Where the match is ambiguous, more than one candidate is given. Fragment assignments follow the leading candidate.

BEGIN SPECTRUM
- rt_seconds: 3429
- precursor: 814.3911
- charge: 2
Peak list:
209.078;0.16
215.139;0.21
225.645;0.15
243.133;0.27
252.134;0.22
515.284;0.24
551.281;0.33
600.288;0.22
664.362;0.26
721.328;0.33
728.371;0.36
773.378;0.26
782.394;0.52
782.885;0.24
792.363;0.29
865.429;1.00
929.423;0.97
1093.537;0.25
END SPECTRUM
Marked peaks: 721.328 y6, 792.363 y7, 929.423 y8, 243.133 b2, 600.288 b5, 728.371 y7-CH4SO, 865.429 y8-CH4SO, 1093.537 y10-CH4SO, 215.139 a2, 782.394 prec-CH4SO^2
Peptide: ELVEEVHADNAVM[Oxidation]R (very likely)
PTMs: oxidation on M13 | Chemical formula: C67H110N20O25S | Theoretical neutral mass: 1626.7672 Da | Error: +0.3 ppm | Intensity explained: 70% | Bonds covered: 5 of 13 | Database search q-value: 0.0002 | Protein match: Uncharacterized protein (CHLRE_10g464650v5, A8I1J7) | Precursor neutral mass: 1626.768 Da | Order taken from the database: E1-L2, V3-E5, D9-R14

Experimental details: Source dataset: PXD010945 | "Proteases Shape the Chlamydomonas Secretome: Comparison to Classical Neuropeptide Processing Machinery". The sample is from Chlamydomonas reinhardtii. Protein cleavage by trypsin. The mass spectrometer used for acquisition was Orbitrap Fusion.